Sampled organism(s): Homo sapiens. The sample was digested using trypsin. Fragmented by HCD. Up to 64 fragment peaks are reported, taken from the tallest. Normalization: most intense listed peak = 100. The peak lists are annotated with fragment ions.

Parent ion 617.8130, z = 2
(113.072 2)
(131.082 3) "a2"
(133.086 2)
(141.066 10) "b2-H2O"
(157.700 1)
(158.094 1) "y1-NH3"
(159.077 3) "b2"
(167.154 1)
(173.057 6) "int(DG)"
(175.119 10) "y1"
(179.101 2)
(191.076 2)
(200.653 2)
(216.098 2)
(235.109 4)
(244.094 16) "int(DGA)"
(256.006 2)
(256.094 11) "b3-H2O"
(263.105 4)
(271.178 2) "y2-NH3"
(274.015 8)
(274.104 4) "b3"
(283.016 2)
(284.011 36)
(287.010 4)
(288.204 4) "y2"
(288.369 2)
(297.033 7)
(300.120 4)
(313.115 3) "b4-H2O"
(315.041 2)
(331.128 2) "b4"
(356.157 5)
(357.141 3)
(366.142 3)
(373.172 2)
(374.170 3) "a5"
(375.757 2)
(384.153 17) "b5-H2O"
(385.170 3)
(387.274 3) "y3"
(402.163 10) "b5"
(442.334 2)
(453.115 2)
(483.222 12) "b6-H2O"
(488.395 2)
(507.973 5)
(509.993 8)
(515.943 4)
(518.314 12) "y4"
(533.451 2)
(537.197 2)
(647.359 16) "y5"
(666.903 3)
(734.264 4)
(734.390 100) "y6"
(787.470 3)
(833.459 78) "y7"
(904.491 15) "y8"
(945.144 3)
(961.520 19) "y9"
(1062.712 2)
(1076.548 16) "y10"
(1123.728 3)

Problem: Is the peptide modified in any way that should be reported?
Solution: Modifications to report: none.

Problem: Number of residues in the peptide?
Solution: 12 residues long.

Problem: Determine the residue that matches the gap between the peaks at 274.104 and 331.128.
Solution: For a gap of 57.024, the match is glycine (G), with residue mass 57.021.

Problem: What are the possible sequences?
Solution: GTDGAVSEMVLR (near certain)

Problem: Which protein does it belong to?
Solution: Protocadherin alpha-9 (PCDHA9, Q9Y5H5), residues 572 to 583.

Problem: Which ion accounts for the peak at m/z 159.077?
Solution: mz=159.077; ion=b2; description=the first 2 residues (GT), charge 1+

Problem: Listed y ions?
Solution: y1, y2, y3, y4, y5, y6, y7, y8, y9 and y10.